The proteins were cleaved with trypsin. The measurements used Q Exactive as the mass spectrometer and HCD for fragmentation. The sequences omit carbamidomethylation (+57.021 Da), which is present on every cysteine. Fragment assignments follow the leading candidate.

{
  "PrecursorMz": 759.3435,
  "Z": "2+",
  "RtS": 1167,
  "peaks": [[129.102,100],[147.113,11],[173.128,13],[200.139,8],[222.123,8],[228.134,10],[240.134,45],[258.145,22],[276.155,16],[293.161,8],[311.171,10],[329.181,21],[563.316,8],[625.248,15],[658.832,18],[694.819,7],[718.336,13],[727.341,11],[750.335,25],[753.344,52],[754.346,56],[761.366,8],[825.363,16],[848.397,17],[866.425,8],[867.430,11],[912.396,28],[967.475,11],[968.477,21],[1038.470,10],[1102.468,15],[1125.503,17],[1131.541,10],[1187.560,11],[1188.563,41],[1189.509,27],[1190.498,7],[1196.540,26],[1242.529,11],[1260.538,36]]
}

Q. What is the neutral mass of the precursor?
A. The value is 1516.672 Da, the product of (m/z − 1.00728) and 2.

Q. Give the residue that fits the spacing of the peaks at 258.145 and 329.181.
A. They sit 71.036 apart, and that matches alanine (A) (residue mass 71.037).

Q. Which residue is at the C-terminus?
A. It is lysine (K).

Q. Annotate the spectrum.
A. 147.113 -> y1; 276.155 -> y2; 625.248 -> y5; 825.363 -> y7; 912.396 -> y8; 1102.468 -> y9; 1189.509 -> y10; 1260.538 -> y11; 694.819 -> y12^2; 258.145 -> b2; 329.181 -> b3; 1242.529 -> b11; 129.102 -> y1-H2O; 761.366 -> y7-CH4SO; 848.397 -> y8-CH4SO; 1038.470 -> y9-CH4SO; 1125.503 -> y10-CH4SO; 1196.540 -> y11-CH4SO; 240.134 -> b2-H2O; 311.171 -> b3-H2O; 727.341 -> precursor-CH4SO^2; 750.335 -> precursor-H2O^2

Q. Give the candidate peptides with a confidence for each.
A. EKASW[Trp->Kynurenin]SSLSM[Oxidation]DEK
Estimated probability: 90%

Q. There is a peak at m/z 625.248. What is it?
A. m/z: 625.248 | Ion: y5 | Description: the last 5 residues (SMDEK), charge 1+

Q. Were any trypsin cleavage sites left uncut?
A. 1, C-terminal to K2.